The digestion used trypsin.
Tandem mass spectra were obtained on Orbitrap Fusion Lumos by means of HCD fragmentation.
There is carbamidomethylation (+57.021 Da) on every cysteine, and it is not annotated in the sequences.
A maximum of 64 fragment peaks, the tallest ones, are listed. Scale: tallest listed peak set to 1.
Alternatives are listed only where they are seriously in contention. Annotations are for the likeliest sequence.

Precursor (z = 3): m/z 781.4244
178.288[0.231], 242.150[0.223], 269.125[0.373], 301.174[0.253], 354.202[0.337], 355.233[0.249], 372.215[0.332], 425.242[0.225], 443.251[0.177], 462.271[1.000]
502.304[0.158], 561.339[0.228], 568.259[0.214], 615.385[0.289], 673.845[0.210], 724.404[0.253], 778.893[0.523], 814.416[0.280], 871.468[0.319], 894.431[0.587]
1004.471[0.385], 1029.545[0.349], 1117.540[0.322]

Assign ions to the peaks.
462.271 -> y4; 561.339 -> y5; 724.404 -> y6; 871.468 -> y7; 1029.545 -> y9; 673.845 -> y12++; 242.150 -> b2; 355.233 -> b3; 502.304 -> b4; 615.385 -> b5; 269.125 -> internal PGN

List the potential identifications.
QLIFIIPGNPGYSAFYVPFAK
Confidence: near certain